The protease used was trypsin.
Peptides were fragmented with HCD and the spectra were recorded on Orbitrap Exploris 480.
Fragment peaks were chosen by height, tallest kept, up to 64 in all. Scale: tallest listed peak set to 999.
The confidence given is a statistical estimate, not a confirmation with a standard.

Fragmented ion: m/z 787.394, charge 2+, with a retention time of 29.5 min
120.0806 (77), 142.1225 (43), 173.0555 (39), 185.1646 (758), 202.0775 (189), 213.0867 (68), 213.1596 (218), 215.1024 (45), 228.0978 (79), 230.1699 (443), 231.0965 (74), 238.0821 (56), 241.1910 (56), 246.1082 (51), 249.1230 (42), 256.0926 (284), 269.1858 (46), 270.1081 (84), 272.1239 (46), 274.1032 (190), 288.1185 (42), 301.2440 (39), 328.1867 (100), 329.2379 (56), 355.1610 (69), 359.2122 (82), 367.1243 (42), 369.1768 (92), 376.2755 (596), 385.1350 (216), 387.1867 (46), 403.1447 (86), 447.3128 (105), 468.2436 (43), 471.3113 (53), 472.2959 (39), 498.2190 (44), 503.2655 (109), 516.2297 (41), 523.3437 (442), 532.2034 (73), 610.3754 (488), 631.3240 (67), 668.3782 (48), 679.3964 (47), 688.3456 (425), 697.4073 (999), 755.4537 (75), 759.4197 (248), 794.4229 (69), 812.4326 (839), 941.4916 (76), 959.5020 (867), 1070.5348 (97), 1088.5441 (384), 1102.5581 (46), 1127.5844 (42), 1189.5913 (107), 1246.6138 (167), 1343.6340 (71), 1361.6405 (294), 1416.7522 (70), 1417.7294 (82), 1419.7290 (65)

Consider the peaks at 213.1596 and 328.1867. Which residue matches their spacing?
The spacing of 115.0271 matches aspartate (D), whose residue mass is 115.0269.

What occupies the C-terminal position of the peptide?
Lysine, written K.

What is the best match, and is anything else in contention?
LVDGTEFDSSFK(tmt)
Est. probability: 90%
Alternatives: none

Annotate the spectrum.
[(120.0806, "Imm-F"), (173.0555, "int. DG"), (185.1646, "a2"), (213.0867, "int. TE-H2O"), (213.1596, "b2"), (215.1024, "int. VD"), (230.1699, "intact tag"), (231.0965, "int. TE"), (256.0926, "int. DGT-H2O"), (270.1081, "int. GTE-H2O"), (272.1239, "int. VDG"), (274.1032, "int. DGT"), (288.1185, "int. GTE"), (328.1867, "b3"), (376.2755, "y1"), (403.1447, "int. DGTE"), (468.2436, "b5-H2O"), (523.3437, "y2"), (610.3754, "y3"), (679.3964, "y4-H2O"), (697.4073, "y4"), (794.4229, "y5-H2O"), (812.4326, "y5"), (941.4916, "y6-H2O"), (959.5020, "y6"), (1070.5348, "y7-H2O"), (1088.5441, "y7"), (1189.5913, "y8"), (1246.6138, "y9"), (1343.6340, "y10-H2O"), (1361.6405, "y10")]

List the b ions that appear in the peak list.
b2 and b3.